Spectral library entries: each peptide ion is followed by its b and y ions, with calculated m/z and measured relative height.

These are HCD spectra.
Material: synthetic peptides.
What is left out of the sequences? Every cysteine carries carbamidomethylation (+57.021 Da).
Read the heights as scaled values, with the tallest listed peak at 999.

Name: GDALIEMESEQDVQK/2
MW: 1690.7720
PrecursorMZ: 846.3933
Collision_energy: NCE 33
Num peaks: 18
147.113 119 y1+
173.056 66 b2+
244.093 999 b3+
275.171 158 y2+
357.177 481 b4+
374.240 130 y3+
470.261 54 b5+
489.267 176 y4+
599.304 50 b6+
617.325 111 y5+
746.368 99 y6+
833.400 320 y7+
946.419 60 b9+
962.443 375 y8+
1093.483 435 y9+
1222.526 727 y10+
1335.610 348 y11+
1448.694 28 y12+

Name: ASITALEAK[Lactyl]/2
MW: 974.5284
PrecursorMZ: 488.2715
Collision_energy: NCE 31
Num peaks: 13
159.076 248 b2+
302.171 40 y5++
352.695 9 y6++
373.208 85 b4+
409.237 14 y7++
419.214 163 y3+
444.245 51 b5+
532.298 179 y4+
603.335 393 y5+
686.372 43 b7+
704.383 999 y6+
817.467 273 y7+
904.499 104 y8+

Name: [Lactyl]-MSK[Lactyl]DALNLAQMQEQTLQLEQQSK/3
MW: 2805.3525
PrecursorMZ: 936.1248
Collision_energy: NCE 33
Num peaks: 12
147.113 845 y1+
234.145 454 y2+
362.203 174 y3+
490.262 580 y4+
619.305 966 y5+
732.389 999 y6+
860.447 765 y7+
973.531 398 y8+
1074.579 749 y9+
1202.638 644 y10+
1331.680 365 y11+
1459.739 218 y12+

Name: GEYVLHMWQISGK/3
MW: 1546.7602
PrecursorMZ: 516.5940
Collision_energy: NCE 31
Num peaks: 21
147.113 999 y1+
187.071 739 b2+
202.629 18 y4++
204.134 328 y2+
291.166 435 y3+
350.135 81 b3+
404.250 214 y4+
415.697 166 b7++
449.203 6 b4+
493.747 466 y8++
532.309 133 y5+
550.289 314 y9++
599.824 218 y10++
681.355 512 y11++
701.335 28 b12++
718.388 275 y6+
745.877 16 y12++
830.387 139 b7+
849.429 338 y7+
986.488 193 y8+
1099.572 104 y9+

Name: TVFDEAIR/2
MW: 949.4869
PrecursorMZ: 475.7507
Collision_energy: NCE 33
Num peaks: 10
175.119 131 y1+
201.123 170 b2+
288.203 21 y2+
348.192 3 b3+
359.240 93 y3+
375.693 6 y6++
488.283 320 y4+
603.310 244 y5+
750.378 999 y6+
849.446 29 y7+

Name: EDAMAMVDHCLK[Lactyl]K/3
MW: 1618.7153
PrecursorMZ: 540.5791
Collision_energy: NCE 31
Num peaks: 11
147.113 999 y1+
245.077 488 b2+
316.114 228 b3+
347.229 427 y2+
379.205 15 y5++
436.718 71 y6++
447.154 19 b4+
460.313 214 y3+
551.773 383 y8++
620.344 13 y4+
971.498 13 y7+

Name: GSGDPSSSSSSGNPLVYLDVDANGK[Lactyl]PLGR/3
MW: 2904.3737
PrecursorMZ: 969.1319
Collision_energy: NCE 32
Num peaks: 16
145.061 65 b2+
175.119 392 y1+
232.140 257 y2+
317.109 217 b4+
442.277 999 y4+
642.393 65 y5+
699.415 311 y6+
762.290 61 b9+
813.458 519 y7+
884.495 33 y8+
999.522 206 y9+
1098.590 97 y10+
1107.418 554 b13+
1213.617 371 y11+
1326.701 151 y12+
1416.624 78 b16+